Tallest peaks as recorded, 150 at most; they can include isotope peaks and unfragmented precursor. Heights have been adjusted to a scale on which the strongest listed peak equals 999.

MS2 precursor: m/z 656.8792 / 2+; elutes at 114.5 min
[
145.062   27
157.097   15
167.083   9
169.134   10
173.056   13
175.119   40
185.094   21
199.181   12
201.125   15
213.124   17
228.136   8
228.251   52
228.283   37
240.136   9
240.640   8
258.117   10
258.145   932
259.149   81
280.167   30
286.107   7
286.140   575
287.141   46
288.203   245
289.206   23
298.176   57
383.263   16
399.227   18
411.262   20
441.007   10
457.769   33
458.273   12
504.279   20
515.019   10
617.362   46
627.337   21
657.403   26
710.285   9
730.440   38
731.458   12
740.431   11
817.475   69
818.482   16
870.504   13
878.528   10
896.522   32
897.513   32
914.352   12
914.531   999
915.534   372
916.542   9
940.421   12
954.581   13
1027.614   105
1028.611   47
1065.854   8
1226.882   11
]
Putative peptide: (cam)-DLIPSLITDLR
Certainty: more likely than not
Next best: D(cam)LIPSLITDLR (less likely)
The peaks do not settle the modification site.
Peak labels (best match): 175.119 -> y1 | 288.203 -> y2 | 504.279 -> y4 | 617.362 -> y5 | 730.440 -> y6 | 817.475 -> y7 | 914.531 -> y8 | 457.769 -> y8^2 | 1027.614 -> y9 | 173.056 -> b1 | 286.140 -> b2 | 399.227 -> b3 | 896.522 -> y8-H2O | 897.513 -> y8-NH3 | 145.062 -> a1 | 258.145 -> a2 | 157.097 -> internal PS-CO | 167.083 -> internal PS-H2O | 185.094 -> internal PS | 201.125 -> internal SL | 280.167 -> internal IPS-H2O | 298.176 -> internal IPS | 411.262 -> internal LIPS | 627.337 -> internal PSLITD | 259.149 -> a2 iso1 | 287.141 -> b2 iso1 | 289.206 -> y2 iso1 | 458.273 -> y8^2 iso1 | 818.482 -> y7 iso1 | 915.534 -> y8 iso1 | 916.542 -> y8 iso2 | 1028.611 -> y9 iso1

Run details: Organism: Temnothorax nylanderi. Proteins were digested with trypsin. Precursors were fragmented using HCD; instrument: Q Exactive HF.